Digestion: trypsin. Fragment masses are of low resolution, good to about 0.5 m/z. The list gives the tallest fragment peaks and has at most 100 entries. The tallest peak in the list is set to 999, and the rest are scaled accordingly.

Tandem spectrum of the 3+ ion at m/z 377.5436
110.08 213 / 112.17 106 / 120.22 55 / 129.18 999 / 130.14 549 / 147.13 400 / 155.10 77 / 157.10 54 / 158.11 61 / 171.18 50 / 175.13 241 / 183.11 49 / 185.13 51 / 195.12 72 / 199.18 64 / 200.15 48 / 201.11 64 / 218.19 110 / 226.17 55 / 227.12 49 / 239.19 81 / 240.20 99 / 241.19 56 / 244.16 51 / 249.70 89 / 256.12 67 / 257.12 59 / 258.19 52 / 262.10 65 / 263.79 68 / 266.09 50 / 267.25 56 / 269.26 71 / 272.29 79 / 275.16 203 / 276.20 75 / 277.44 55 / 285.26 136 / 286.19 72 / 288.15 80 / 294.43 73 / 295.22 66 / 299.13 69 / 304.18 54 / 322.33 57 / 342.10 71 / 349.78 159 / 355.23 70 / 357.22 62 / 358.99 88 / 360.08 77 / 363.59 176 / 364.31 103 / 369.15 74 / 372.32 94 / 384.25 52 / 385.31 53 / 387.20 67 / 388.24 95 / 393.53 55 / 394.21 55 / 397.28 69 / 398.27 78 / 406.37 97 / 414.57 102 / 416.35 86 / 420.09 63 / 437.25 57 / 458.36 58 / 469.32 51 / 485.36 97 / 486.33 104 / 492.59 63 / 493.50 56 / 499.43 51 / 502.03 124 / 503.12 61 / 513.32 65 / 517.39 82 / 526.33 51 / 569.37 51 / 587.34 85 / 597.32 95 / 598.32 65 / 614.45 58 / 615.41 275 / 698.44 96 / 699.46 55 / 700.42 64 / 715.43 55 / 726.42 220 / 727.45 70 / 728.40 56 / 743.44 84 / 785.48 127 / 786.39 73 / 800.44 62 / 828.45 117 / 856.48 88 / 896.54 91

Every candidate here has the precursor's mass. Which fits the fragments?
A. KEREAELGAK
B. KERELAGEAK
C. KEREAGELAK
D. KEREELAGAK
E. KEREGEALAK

Answer: A (KEREAELGAK). b and y ions with a match: 20 for A, 14 for B, 15 for C, 16 for D and 14 for E.

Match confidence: very strong
Marked peaks:
m/z 129.18: y1-18
m/z 147.13: y1
m/z 218.19: y2
m/z 240.20: b2-18
m/z 275.16: y3
m/z 372.32: b6^2
m/z 388.24: y4
m/z 397.28: b3-17
m/z 437.25: y8^2
m/z 502.03: y9^2
m/z 517.39: y5
m/z 597.32: b5-17
m/z 743.44: b6
m/z 856.48: b7